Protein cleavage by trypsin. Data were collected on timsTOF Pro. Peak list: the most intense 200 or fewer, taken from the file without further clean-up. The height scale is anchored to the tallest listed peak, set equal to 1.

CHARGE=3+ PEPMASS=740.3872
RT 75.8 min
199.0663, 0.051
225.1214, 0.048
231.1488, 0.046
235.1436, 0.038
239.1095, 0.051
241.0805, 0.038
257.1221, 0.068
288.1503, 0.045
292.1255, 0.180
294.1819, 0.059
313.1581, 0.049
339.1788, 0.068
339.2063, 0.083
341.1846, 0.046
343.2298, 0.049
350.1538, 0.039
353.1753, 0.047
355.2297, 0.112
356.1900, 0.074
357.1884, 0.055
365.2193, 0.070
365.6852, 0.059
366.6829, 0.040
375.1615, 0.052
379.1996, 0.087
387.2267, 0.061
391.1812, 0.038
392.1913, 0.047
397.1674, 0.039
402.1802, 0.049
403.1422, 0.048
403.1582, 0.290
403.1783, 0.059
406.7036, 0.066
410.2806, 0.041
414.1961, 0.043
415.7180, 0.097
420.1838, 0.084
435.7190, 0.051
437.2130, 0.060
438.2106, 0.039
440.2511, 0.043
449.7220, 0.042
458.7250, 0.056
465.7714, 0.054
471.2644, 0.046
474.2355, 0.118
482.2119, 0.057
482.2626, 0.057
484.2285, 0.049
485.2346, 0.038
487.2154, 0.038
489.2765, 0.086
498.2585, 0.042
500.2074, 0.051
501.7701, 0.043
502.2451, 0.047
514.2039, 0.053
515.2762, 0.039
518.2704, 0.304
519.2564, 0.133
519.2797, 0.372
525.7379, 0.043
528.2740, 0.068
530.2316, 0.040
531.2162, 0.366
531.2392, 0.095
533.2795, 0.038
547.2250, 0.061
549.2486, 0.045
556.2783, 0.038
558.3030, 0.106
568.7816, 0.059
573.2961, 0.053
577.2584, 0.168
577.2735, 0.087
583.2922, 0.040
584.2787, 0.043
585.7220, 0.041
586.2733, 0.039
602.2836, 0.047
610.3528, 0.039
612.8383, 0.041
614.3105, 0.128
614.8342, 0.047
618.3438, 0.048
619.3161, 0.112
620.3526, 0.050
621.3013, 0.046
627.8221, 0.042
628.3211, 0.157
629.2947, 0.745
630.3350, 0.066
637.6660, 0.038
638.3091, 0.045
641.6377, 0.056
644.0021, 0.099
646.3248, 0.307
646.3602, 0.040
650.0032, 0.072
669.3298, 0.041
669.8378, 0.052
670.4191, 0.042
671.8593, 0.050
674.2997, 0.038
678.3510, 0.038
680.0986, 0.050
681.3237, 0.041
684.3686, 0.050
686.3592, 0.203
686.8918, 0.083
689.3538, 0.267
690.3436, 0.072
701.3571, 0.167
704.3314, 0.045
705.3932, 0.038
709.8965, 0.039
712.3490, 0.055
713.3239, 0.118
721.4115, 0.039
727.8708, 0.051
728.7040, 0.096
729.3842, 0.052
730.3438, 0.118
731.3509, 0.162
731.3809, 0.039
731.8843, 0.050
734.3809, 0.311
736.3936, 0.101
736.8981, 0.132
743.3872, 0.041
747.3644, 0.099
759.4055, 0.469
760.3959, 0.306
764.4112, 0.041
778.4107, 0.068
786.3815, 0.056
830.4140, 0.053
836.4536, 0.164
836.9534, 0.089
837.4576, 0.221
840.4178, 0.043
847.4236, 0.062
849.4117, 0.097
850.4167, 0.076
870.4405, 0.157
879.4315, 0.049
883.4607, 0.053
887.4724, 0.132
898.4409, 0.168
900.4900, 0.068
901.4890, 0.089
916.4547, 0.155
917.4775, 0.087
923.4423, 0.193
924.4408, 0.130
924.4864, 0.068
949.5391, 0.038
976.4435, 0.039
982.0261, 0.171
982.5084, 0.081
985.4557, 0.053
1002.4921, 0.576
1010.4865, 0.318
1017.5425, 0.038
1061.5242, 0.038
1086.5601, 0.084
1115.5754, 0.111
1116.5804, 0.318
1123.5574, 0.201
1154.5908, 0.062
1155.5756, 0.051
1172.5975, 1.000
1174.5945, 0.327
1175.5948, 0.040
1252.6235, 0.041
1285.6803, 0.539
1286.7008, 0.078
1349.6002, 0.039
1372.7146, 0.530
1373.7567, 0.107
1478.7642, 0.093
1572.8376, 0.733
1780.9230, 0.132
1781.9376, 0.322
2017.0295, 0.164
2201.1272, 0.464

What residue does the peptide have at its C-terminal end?
K = lysine.

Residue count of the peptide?
20 amino acid residues.

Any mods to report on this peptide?
No, none to report.

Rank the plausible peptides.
{"QGAYQVTVSIGLDQIQHSFK": 0.99}

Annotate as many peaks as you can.
239.1095 b3-H2O | 257.1221 b3 | 292.1255 internal YQ | 294.1819 y2 | 392.1913 a4 | 402.1802 b4-H2O | 403.1582 b4-NH3 | 414.1961 internal GLDQ | 420.1838 b4 | 435.7190 y7-NH3++ | 485.2346 internal DQIQ | 518.2704 y4 | 530.2316 b5-H2O | 531.2162 b5-NH3 | 628.3211 y5-H2O | 629.2947 b6-H2O | 646.3248 y5 | 678.3510 y12-NH3++ | 727.8708 y13-NH3++ | 730.3438 b7-H2O | 734.3809 prec-H2O+++ | 736.3936 y13++ | 736.8981 y13++ iso1 | 759.4055 y6 | 778.4107 y14-NH3++ | 836.4536 y15++ | 836.9534 y15++ iso1 | 847.4236 b8 | 870.4405 y7-NH3 | 887.4724 y7 | 900.4900 y16++ | 916.4547 b9-H2O | 982.0261 y17++ | 985.4557 y8-NH3 | 1002.4921 y8 | 1017.5425 y18++ | 1086.5601 b11-H2O | 1115.5754 y9 | 1154.5908 y10-H2O | 1155.5756 y10-NH3 | 1172.5975 y10 | 1285.6803 y11 | 1372.7146 y12 | 1572.8376 y14 | 1781.9376 y16-H2O | 2017.0295 y18-NH3

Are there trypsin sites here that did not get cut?
None.